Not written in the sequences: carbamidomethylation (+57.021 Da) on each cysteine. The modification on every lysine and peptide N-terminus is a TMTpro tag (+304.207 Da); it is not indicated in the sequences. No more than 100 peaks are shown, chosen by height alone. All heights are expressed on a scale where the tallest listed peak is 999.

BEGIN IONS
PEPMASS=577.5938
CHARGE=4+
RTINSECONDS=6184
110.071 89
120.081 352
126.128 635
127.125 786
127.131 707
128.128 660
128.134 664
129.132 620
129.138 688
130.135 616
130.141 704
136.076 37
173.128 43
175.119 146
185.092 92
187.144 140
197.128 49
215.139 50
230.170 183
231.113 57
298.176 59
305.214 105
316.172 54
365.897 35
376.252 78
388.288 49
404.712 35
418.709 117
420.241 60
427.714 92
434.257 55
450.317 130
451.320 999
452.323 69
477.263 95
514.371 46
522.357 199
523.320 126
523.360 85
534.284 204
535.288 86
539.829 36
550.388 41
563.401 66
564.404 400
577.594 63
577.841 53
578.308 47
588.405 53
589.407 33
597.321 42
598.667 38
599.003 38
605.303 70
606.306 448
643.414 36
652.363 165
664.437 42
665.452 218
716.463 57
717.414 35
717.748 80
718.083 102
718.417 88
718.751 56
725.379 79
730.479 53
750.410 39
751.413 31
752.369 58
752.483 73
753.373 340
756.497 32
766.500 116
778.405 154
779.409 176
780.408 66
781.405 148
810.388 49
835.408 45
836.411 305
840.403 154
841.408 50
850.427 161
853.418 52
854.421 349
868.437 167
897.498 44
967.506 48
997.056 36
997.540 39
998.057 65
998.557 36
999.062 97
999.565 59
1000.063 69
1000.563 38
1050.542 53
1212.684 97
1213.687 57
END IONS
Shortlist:
  SKRDPTEEIEILLR, 90%
Formula: C89[13C]14H177N23[15N]4O31
Matched intensity: 44%
Cleavages seen: 5 of 13
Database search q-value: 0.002
From protein: Ribosomal protein S6 kinase alpha-3 (RPS6KA3, P51812)
Protein positions: 456-469
Observed mass: 2306.346 Da
Labelled peaks:
| m/z | ion |
|---|---|
| 126.128 | reporter ion |
| 127.125 | reporter ion |
| 127.131 | reporter ion |
| 128.128 | reporter ion |
| 128.134 | reporter ion |
| 129.132 | reporter ion |
| 129.138 | reporter ion |
| 130.135 | reporter ion |
| 130.141 | reporter ion |
| 175.119 | y1 |
| 305.214 | tag ion |
| 365.897 | b4^3 |
| 514.371 | y4 |
| 539.829 | b4-NH3^2 |
| 577.594 | precursor^4 |
| 577.841 | precursor^4 iso1 |
| 598.667 | b10^3 |
| 599.003 | b10^3 iso1 |
| 643.414 | y5 |
| 756.497 | y6 |
| 897.498 | b10^2 |
| 1212.684 | y10 |
| 1213.687 | y10 iso1 |
Apparently also in the isolation window: DGEFTLTTLK, 3+, precursor 578.34. Ions: y1 451.320, b2 477.263, y2 564.404, b3 606.306, y3 665.452, b4 753.373, y4 766.500, b5 854.421, b6 967.506

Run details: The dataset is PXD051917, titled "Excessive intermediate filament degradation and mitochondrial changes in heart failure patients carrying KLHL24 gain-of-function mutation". Sample source (organism): Homo sapiens. Enzyme used for proteolysis: trypsin. MS/MS on Orbitrap Exploris 480, fragmentation by HCD.